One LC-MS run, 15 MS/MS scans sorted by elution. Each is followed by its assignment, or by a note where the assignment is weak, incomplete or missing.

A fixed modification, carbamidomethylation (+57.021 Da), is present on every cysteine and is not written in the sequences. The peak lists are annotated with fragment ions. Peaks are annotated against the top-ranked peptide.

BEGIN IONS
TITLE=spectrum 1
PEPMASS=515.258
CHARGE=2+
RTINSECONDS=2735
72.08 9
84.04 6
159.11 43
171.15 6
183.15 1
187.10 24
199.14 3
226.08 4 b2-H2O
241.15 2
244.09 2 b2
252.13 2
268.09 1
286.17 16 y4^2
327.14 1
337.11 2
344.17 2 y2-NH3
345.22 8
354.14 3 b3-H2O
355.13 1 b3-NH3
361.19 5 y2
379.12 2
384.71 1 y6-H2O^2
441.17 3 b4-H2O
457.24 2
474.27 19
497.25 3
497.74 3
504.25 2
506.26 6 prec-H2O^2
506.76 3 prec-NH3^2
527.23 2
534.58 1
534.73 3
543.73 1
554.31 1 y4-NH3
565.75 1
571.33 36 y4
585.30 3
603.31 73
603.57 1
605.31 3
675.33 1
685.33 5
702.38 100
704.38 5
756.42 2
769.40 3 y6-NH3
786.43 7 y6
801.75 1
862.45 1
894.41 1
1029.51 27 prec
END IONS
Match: ENQSPLWR - probable

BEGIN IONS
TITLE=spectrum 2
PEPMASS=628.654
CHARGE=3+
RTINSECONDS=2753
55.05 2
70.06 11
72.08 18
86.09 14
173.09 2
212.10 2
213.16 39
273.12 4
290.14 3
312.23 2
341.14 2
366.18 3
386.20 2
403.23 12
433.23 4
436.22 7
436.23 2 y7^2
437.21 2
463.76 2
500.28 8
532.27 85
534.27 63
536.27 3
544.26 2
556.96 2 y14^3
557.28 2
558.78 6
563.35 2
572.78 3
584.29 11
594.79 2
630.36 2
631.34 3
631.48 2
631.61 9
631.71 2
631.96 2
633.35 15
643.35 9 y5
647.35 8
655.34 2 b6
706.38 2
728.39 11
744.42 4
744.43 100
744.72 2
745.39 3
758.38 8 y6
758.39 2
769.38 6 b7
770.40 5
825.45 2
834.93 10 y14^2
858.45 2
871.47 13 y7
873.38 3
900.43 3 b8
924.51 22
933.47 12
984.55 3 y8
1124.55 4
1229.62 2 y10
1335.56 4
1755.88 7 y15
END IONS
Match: KSPENVNMLLDQRPDK - probable

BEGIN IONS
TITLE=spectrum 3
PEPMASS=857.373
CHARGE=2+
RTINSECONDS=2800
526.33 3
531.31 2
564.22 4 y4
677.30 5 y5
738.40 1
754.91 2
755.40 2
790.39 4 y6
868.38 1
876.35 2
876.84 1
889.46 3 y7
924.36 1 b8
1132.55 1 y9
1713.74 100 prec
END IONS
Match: YDDSTNEVIINCDR - probable

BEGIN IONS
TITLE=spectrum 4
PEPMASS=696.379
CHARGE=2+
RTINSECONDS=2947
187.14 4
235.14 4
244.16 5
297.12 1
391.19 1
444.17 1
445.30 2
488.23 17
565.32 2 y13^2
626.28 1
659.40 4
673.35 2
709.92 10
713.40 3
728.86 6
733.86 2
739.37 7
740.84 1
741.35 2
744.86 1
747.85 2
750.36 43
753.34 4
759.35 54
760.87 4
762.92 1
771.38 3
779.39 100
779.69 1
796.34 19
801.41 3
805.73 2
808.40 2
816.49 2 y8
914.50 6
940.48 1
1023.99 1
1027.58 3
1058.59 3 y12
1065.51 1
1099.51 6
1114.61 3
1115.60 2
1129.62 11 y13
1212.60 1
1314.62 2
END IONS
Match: YVAGGGASAVEIAVK - probable

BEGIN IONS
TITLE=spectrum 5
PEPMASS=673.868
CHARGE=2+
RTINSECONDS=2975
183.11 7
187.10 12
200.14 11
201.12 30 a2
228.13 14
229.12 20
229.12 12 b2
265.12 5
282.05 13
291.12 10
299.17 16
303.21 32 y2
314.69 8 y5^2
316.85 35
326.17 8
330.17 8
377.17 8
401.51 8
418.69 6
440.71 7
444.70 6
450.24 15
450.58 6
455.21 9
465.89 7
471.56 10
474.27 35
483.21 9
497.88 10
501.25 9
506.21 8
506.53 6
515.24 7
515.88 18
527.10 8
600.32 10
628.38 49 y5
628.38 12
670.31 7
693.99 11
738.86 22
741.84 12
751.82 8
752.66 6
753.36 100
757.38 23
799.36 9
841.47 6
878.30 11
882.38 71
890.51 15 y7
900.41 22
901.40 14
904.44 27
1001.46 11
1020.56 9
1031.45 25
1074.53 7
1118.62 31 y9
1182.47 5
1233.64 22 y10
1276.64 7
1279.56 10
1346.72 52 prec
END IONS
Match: LDVEYVPIDKR - secure

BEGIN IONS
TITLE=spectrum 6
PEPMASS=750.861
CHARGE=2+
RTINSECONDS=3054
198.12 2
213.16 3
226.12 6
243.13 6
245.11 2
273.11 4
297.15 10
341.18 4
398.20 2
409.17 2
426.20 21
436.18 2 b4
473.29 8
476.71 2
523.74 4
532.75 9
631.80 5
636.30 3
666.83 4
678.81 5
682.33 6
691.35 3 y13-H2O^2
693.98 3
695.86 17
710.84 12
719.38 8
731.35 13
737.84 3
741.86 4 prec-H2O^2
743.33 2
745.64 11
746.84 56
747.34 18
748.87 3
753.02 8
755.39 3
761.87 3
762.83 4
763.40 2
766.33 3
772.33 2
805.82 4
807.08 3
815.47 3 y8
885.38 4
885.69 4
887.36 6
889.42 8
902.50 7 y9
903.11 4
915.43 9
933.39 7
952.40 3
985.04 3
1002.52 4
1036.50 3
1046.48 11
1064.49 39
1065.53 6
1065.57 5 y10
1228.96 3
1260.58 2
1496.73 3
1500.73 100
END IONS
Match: TGNYYSGVNAVIDK - probable

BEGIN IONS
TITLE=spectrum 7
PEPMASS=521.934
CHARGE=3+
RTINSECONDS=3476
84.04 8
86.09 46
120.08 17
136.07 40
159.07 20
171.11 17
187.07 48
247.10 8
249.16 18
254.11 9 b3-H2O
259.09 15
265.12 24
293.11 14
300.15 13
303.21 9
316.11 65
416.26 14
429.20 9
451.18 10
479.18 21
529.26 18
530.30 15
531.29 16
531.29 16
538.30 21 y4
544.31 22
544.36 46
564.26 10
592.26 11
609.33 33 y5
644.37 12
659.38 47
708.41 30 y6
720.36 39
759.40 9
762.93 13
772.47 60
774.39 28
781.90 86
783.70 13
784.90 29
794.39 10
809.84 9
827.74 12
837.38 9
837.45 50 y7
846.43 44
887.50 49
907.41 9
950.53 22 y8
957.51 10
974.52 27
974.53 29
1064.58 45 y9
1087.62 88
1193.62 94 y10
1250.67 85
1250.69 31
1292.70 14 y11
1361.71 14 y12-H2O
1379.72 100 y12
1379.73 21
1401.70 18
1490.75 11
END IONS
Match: SPSVENLEVAYISR - probable

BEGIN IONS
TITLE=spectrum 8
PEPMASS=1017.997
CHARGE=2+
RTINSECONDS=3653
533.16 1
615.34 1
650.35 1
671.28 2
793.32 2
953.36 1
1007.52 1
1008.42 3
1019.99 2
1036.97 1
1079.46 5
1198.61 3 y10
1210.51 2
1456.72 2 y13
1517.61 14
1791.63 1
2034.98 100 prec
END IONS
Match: SQYSLSGNPLENDDNILR - uncertain

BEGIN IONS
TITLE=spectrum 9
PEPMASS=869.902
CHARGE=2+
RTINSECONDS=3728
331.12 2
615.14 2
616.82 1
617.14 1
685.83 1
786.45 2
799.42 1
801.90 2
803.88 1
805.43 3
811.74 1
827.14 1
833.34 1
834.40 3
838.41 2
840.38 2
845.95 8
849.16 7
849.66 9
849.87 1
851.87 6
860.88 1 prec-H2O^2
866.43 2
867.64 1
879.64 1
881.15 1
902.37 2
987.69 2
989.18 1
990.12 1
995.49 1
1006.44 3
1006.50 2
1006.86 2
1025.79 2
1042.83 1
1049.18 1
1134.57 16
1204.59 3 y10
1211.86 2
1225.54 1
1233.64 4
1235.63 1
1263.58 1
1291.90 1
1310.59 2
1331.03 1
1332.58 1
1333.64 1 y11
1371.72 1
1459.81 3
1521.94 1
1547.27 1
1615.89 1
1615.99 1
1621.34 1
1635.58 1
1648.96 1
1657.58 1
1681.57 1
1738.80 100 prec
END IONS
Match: YGNAEGNDLWTELEK - uncertain

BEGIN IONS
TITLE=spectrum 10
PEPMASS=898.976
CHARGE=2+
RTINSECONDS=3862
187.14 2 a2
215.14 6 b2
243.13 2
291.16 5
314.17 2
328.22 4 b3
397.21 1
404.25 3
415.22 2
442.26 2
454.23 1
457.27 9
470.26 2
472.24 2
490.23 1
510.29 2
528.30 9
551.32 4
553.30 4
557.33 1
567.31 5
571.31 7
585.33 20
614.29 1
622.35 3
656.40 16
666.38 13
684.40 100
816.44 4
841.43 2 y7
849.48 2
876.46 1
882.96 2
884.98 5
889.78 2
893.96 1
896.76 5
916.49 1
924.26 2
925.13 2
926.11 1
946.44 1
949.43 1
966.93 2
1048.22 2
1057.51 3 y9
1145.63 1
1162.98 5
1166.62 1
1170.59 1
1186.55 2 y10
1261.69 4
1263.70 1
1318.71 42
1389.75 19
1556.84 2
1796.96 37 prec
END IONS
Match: LTLIGIETDPPEEELK - probable

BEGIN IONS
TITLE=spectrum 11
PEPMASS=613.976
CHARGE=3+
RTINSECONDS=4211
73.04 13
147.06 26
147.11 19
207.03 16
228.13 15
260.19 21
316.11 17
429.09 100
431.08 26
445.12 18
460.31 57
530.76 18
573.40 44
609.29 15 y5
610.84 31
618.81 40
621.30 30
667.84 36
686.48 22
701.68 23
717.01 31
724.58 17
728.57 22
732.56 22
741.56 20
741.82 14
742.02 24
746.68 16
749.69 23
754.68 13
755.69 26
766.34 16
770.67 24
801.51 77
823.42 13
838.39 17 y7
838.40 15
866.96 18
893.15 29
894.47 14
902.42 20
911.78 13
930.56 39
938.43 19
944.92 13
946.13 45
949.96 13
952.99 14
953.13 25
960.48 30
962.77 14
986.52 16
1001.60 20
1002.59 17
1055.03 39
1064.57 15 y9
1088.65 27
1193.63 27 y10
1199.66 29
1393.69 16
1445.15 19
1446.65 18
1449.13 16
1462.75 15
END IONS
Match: EIAEGFELLTQGEFEK - probable

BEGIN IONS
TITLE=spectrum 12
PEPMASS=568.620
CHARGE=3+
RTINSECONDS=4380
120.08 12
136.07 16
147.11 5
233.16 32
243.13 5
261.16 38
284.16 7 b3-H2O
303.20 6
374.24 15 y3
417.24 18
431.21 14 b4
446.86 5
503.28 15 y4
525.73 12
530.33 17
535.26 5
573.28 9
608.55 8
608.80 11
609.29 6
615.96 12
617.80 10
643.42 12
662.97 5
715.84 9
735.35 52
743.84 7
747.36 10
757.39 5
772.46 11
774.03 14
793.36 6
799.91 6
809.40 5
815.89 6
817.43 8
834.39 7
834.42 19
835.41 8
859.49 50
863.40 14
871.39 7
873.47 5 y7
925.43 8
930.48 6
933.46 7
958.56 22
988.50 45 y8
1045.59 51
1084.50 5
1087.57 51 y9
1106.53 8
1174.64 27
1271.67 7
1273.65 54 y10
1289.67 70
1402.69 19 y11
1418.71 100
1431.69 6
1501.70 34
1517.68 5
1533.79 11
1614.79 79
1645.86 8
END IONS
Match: TSLEWVDQELENLK - secure

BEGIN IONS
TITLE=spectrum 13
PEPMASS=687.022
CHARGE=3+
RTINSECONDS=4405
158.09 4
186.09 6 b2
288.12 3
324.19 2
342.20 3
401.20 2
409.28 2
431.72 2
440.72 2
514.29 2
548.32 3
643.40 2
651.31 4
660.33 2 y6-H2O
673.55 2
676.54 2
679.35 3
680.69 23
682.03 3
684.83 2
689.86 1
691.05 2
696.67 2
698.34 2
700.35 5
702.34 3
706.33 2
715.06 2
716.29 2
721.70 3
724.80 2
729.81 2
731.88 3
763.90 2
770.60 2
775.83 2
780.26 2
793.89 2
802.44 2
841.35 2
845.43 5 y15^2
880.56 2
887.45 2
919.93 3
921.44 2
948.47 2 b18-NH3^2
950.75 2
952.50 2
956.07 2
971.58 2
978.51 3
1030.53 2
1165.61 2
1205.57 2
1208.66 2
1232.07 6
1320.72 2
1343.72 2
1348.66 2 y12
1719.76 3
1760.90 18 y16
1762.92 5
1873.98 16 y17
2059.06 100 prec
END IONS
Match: NALADILAEDIKNTEEATK - uncertain

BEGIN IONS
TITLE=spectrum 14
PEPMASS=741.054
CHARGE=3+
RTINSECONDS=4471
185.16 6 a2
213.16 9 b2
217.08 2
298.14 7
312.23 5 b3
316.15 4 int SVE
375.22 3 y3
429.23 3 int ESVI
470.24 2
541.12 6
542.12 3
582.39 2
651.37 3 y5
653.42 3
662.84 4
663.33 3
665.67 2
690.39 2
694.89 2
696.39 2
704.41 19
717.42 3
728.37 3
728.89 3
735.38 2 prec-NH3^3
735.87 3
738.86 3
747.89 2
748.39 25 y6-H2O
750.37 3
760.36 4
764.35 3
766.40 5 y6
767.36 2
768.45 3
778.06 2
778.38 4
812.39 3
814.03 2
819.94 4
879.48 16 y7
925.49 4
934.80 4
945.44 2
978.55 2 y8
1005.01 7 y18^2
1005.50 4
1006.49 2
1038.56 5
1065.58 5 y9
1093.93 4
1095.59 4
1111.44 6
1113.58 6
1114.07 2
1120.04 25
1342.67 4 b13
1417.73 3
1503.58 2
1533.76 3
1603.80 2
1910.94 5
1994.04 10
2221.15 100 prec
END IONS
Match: VIVPSDSVETESVIDYLVEK - probable

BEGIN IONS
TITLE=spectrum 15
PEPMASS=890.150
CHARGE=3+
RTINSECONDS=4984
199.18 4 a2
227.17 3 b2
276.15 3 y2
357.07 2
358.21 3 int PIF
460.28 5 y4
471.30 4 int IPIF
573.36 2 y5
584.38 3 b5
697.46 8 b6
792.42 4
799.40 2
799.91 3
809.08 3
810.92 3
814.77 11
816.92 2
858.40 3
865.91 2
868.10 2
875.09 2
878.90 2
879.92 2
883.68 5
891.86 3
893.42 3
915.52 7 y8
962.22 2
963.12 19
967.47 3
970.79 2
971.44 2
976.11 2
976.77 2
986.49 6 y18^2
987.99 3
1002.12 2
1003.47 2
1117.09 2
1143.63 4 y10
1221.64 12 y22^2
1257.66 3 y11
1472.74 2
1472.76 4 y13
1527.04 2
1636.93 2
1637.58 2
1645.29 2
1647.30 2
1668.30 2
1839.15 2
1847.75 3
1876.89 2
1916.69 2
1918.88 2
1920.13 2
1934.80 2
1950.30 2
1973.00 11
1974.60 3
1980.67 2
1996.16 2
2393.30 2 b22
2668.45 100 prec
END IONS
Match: IIPIFLPESSVSQNDLNDIIALEK - probable

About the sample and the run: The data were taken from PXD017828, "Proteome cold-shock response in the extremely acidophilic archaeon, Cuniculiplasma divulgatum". Sample species: Cuniculiplasma divulgatum. Sample details: strain: S5 (JCM 30642T); material: cells; medium: modified DSMZ medium 88. Cleavage enzyme: trypsin.